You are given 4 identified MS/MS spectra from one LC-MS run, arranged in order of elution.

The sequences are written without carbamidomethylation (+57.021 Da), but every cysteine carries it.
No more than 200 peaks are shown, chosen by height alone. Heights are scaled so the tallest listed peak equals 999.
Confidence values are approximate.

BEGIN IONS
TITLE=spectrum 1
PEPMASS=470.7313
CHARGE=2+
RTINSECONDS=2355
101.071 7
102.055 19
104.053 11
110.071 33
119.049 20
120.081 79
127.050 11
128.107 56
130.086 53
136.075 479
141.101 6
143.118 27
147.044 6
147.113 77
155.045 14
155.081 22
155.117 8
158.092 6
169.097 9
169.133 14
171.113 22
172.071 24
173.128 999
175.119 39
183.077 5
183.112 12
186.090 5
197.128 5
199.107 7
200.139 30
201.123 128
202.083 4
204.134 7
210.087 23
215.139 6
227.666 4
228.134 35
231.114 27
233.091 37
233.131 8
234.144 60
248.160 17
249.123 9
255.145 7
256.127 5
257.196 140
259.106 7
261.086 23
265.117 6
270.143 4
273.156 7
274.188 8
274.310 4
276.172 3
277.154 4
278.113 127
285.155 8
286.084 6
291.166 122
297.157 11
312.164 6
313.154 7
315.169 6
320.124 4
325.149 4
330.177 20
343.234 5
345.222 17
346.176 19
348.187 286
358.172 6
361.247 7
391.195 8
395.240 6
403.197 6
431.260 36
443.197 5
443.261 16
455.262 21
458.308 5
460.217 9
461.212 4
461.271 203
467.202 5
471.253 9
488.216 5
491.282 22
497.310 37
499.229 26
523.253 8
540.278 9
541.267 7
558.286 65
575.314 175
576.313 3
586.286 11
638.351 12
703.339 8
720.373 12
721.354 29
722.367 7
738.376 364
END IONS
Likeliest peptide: GNMFTVSGK
Probability: 85%
Modifications: none; From protein: Uncharacterized protein (HMPREF9195_01290, A0AA87TF21); Protein positions: 105-113
Marked peaks: M immonium (104.053) | F immonium (120.081) | y1-17 (130.086) | y1 (147.113) | b2-17 (155.045) | b2 (172.071) | y2 (204.134) | y3-18 (273.156) | b3-17 (286.084) | y3 (291.166) | y5 (491.282) | y6 (638.351)

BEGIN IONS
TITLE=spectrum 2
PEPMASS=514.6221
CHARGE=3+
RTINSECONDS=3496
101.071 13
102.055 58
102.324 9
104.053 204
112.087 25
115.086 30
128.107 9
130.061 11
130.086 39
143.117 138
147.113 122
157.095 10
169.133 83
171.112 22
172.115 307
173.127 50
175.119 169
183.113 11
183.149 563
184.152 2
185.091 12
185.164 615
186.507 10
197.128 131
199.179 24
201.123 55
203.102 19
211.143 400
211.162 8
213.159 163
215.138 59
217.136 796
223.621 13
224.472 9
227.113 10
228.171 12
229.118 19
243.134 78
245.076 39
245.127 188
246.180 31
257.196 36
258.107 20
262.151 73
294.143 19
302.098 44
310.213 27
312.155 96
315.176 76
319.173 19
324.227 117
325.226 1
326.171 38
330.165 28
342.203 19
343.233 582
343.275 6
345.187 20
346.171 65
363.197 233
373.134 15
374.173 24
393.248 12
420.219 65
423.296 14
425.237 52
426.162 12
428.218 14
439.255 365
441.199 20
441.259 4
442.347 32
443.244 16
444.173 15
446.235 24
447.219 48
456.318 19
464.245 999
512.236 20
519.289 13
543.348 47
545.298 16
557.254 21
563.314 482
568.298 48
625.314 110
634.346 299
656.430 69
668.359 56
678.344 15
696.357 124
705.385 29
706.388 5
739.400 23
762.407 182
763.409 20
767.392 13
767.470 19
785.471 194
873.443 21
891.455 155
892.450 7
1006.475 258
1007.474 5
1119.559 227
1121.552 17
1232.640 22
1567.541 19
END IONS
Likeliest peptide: IVPLLDEGAAVTTSR
Probability: 99%
Modifications: none; From protein: 4-hydroxybutyrate CoA-transferase (HMPREF9195_01873, A0AA87NTL5); Protein positions: 367-381
Marked peaks: E immonium (102.055) | R-17 immonium (112.087) | AV-28 internal (143.117) | VP-28 internal (169.133) | AV internal (171.112) | VT-28 internal (173.127) | y1 (175.119) | VT-18 internal (183.113) | PL-28 internal (183.149) | PL-28 internal isotope (184.152) | TT-18 internal (185.091) | a2 (185.164) | VP internal (197.128) | VT internal (201.123) | TT internal (203.102) | PL internal (211.143) | b2 (213.159) | y4-18^2+ (223.621) | LD internal (229.118) | DE internal (245.076) | y2-17 (245.127) | EGA internal (258.107) | y2 (262.151) | DEG internal (302.098) | b3 (310.213) | PLL internal (324.227) | LLD internal (342.203) | y3-18 (345.187) | y3-17 (346.171) | y3 (363.197) | DEGA internal (373.134) | b4 (423.296) | PLLD internal (439.255) | y4-18 (446.235) | y4-17 (447.219) | y4 (464.245) | y5-18 (545.298) | y5 (563.314) | PLLDE internal (568.298) | PLLDEG internal (625.314) | y6 (634.346) | y7 (705.385) | y7 isotope (706.388) | y8 (762.407) | y8 isotope (763.409) | y9-18 (873.443) | y9 (891.455) | y10 (1006.475) | y10 isotope (1007.474) | y11 (1119.559) | y12 (1232.640)
Probably mixed in: MIEISIPVK (2+, m/z 515.30): y1 (147.113) | y2 (246.180) | y3 (343.233) | b3 (374.173) | y4 (456.318) | y5 (543.348) | y6 (656.430) | y7 (785.471)

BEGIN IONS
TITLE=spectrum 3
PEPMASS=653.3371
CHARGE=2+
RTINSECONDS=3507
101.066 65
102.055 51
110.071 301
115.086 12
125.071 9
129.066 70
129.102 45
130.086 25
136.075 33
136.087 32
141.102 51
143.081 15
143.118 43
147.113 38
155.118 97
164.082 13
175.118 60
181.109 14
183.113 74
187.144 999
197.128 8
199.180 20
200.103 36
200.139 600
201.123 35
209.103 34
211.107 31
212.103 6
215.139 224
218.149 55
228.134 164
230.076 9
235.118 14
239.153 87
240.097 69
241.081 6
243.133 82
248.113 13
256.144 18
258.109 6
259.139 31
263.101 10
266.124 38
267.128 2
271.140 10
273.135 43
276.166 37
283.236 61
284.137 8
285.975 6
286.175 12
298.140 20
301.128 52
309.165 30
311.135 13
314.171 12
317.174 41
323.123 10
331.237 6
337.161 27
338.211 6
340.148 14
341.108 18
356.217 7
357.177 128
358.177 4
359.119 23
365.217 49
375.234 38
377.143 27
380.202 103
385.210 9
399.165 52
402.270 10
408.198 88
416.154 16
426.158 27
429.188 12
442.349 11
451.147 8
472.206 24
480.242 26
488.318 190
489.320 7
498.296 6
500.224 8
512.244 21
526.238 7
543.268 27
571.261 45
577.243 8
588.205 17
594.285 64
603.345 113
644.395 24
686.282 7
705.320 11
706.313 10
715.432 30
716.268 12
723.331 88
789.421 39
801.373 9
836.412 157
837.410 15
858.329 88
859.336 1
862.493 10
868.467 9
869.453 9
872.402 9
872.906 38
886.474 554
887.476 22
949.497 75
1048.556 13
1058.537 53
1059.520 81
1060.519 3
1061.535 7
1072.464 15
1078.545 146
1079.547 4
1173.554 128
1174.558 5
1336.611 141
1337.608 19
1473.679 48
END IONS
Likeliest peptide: NIEILENDFAK
Probability: 99%
Modifications: none; From protein: Uncharacterized protein (HMPREF9195_00429, A0AA87NTM1); Protein positions: 856-866
Marked peaks: E immonium (102.055) | y1-18 (129.102) | y1-17 (130.086) | y1 (147.113) | a2 (200.139) | y2-17 (201.123) | b2-17 (211.107) | y2 (218.149) | b2 (228.134) | b3-17 (340.148) | END-18 internal (341.108) | IEI internal (356.217) | b3 (357.177) | END internal (359.119) | y3 (365.217) | NDF internal (377.143) | LEND internal (472.206) | y4 (480.242) | y5 (594.285) | y6-18 (705.320) | y6-17 (706.313) | y6 (723.331) | y7 (836.412) | y7 isotope (837.410) | y8 (949.497) | y9 (1078.545) | y9 isotope (1079.547)

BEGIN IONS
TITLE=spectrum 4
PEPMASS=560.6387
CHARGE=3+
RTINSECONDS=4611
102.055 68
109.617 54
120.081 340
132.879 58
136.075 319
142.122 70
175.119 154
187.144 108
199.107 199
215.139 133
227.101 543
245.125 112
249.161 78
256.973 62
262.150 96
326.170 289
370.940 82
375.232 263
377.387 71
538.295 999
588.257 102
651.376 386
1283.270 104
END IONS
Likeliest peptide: ITPEVFDNLLYLSR
Probability: 90%
Modifications: none; From protein: Glutamyl-tRNA(Gln) amidotransferase subunit C (HMPREF9195_01857, A0AA87NTK6); Protein positions: 7-20
Marked peaks: E immonium (102.055) | F immonium (120.081) | Y immonium (136.075) | y1 (175.119) | a2 (187.144) | TP internal (199.107) | b2 (215.139) | PE internal (227.101) | y2-17 (245.125) | y2 (262.150) | PEV internal (326.170) | y3 (375.232) | y4 (538.295) | y5 (651.376)

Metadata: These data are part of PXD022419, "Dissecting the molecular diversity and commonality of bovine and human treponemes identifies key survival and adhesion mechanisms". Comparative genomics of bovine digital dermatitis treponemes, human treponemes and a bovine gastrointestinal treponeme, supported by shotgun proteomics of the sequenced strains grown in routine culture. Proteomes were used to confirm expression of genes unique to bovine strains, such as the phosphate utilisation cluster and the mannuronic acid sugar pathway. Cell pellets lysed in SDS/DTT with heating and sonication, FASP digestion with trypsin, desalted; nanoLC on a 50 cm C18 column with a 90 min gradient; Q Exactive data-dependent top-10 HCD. Conditions of this sample: material: cell pellet. Protease: trypsin. Instrument = Q Exactive.